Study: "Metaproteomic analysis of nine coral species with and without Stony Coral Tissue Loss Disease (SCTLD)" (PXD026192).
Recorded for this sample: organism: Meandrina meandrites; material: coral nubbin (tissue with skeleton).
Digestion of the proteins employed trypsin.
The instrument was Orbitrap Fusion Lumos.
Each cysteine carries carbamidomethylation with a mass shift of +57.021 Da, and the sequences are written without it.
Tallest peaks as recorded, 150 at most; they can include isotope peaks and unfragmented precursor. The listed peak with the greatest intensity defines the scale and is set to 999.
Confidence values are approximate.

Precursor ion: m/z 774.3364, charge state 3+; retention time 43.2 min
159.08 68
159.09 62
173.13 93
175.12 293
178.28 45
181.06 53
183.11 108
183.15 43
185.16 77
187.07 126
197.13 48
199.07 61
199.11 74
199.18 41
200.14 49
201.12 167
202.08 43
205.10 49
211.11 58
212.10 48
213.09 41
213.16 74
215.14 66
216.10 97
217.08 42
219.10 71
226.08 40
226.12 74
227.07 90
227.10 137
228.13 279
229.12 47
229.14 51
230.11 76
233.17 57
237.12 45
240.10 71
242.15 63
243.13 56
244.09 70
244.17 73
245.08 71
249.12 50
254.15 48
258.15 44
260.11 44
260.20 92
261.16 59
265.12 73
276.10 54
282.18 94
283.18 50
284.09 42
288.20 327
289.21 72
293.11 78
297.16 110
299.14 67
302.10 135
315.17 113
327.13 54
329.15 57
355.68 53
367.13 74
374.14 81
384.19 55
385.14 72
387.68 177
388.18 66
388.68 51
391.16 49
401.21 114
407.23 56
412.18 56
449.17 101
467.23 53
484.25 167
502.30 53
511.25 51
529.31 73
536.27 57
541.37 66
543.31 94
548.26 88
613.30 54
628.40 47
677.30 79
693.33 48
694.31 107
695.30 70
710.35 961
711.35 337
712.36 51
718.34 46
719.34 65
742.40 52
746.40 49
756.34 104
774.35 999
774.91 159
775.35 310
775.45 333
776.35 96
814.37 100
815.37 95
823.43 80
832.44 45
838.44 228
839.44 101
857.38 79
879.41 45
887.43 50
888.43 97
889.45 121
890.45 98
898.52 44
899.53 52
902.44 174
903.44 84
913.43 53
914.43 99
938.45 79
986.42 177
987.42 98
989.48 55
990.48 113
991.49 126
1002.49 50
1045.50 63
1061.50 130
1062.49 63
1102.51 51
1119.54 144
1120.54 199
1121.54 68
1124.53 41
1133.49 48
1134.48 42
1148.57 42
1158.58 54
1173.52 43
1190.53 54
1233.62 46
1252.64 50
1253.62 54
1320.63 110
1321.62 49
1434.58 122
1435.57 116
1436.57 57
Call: KEDGTYYEFGEDIPEM(ox)PER (99%)
Molecular formula: C101H145N23O38S
Matched intensity: 26%
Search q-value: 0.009
Order taken from the database: K1-E2, D3-Y6, E11-D12, P17-E18
Marked peaks: 175.12 y1; 401.21 y3; 548.26 y4; 677.30 y5; 387.68 y6^2; 887.43 y7; 814.37 y13^2; 258.15 b2; 694.31 b6; 857.38 b7; 986.42 b8; 1133.49 b9; 1190.53 b10; 1434.58 b12; 384.19 y3-NH3; 484.25 y4-CH4SO; 613.30 y5-CH4SO; 710.35 y6-CH4SO; 756.34 y6-H2O; 355.68 y6-CH4SO^2; 823.43 y7-CH4SO; 1124.53 y10-CH4SO; 412.18 b4-H2O; 388.18 y6^2 13C; 388.68 y6^2 13C2; 711.35 y6-CH4SO 13C; 712.36 y6-CH4SO 13C2; 987.42 b8 13C; 1134.48 b9 13C